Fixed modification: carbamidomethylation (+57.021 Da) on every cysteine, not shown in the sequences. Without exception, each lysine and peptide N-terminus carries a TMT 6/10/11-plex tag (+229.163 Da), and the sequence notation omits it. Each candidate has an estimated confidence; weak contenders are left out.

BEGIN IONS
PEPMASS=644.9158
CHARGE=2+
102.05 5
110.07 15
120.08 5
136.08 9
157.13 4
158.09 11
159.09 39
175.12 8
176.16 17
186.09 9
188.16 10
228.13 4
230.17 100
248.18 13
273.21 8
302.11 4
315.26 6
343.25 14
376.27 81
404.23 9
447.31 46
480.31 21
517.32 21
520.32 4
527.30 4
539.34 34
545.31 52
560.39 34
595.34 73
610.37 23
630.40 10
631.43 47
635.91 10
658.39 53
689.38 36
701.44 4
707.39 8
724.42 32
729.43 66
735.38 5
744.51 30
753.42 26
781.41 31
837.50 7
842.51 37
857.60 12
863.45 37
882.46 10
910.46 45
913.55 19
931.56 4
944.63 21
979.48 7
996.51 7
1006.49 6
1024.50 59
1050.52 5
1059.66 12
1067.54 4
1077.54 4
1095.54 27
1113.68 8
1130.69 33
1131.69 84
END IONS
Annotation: y1 at 376.27, y2 at 447.31, y3 at 560.39, y4 at 631.43, y5 at 744.51, y6 at 857.60, y7 at 944.63, b3 at 545.31, b4 at 658.39, b5 at 729.43, b6 at 842.51, b7 at 913.55, b3-H2O at 527.30, a2 at 404.23, a3 at 517.32, a4 at 630.40, a5 at 701.44, precursor-H2O++ at 635.91, intact tag at 230.17
Matches:
1. DSLLALAK (0.99)
Chemical formula: C53[13C]8H107N11[15N]2O16 | Calculated mass: 1287.8168 Da | Mass error: +0.2 ppm | Cleavages seen: 7 of 7 | Organism: Nematostella vectensis | Order taken from the database: none

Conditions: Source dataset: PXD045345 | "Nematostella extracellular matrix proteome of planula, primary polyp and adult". The sample originates from Nematostella vectensis. Experimental condition: material: decellularized mesoglea (extracellular matrix). The protease used was trypsin. Data acquired on Q Exactive.